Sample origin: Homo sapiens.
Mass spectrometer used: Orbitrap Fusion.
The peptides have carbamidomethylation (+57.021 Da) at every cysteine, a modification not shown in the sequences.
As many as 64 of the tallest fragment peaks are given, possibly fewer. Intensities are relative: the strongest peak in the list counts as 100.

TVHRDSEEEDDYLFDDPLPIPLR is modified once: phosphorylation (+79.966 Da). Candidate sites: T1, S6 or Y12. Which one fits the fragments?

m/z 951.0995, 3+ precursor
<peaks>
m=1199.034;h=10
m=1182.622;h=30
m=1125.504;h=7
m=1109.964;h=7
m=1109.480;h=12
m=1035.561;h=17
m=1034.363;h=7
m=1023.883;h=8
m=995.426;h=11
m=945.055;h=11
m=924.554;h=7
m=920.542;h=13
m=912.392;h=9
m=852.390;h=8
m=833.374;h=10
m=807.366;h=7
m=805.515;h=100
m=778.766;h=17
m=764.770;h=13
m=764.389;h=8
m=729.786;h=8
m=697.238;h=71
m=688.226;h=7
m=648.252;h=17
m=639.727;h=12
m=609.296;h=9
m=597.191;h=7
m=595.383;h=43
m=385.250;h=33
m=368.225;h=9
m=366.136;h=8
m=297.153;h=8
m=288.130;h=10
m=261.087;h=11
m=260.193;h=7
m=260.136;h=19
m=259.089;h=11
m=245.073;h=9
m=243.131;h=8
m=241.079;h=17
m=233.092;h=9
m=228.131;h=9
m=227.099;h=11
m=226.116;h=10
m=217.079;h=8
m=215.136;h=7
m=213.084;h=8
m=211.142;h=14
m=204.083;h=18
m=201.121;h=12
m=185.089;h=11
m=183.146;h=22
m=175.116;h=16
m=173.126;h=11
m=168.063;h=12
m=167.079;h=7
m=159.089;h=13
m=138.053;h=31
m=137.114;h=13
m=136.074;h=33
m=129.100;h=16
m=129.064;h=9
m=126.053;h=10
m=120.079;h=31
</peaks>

For b2 at 201.121 and b5 at 609.296, S6 gives a match and placement on T1 gives none. Placement on S6 fits b10(2+) at 639.727, b11(2+) at 697.238 and b8 at 1034.363; placement on Y12 does not. The modification is placed on S6, which gives TVHRDS[Phospho]EEEDDYLFDDPLPIPLR.

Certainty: fairly high
Not ruled out: T[Phospho]VHRDSEEEDDYLFDDPLPIPLR | very low
Assigned peaks (first sequence):
ion	m/z
imm F	120.079
imm Y	136.074
a2	173.126
y1	175.116
int. PL-CO	183.146
int. DP-CO	185.089
b2	201.121
int. PL	211.142
int. DP	213.084
int. ED-CO	217.079
int. EE-H2O	241.079
int. ED	245.073
int. EE	259.089
y3-NH3	368.225
y3	385.250
y5	595.383
b5	609.296
b10(2+)	639.727
b11-H3PO4(2+)	648.252
b11-H2O(2+)	688.226
b11(2+)	697.238
b12-H3PO4(2+)	729.786
b12(2+)	778.766
y7	805.515
b7-H3PO4	807.366
y8	920.542
b16(2+)	1023.883
b8	1034.363
y9	1035.561
y10	1182.622